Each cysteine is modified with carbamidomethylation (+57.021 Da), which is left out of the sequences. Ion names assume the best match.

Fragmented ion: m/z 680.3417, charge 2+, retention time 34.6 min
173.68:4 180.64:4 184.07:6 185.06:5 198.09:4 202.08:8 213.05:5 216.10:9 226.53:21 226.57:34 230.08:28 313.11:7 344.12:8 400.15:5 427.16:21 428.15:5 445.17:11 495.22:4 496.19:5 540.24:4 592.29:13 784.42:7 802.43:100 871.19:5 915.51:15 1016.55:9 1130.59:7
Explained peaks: 592.29: y5, 802.43: y7 +PI, 915.51: y8 +L, 1016.55: y9 +T, 1130.59: y10 +N, 230.08: b2 +ND, 344.12: b3 +N, 445.17: b4 +T, 784.42: y7-H2O, 213.05: b2-NH3, 427.16: b4-H2O, 540.24: b5-H2O, 202.08: a2, 216.10: int. NT
Top candidate: NDNTLPINETTK (confidence 90%)
Modifications: none | Molecular formula: C56H94N16O23 | Calculated mass: 1358.6678 Da | Matched intensity: 69% | Bonds covered: 5 of 11 | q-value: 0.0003 | Species: Fervidobacterium gondwanense | Neutral mass: 1358.669 Da | Residues the ladder does not order: N1-D2, P6-I7, N8-K12

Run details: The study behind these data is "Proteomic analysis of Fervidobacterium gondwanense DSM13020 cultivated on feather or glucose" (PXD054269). organism=Fervidobacterium gondwanense DSM 13020. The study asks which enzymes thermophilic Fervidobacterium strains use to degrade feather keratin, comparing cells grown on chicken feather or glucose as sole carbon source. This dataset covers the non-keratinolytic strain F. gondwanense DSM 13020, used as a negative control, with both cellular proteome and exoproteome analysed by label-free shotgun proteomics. Conditions of this sample: strain: DSM 13020; genome: CP126501. Protease: trypsin. Spectrometer: Orbitrap Exploris 480.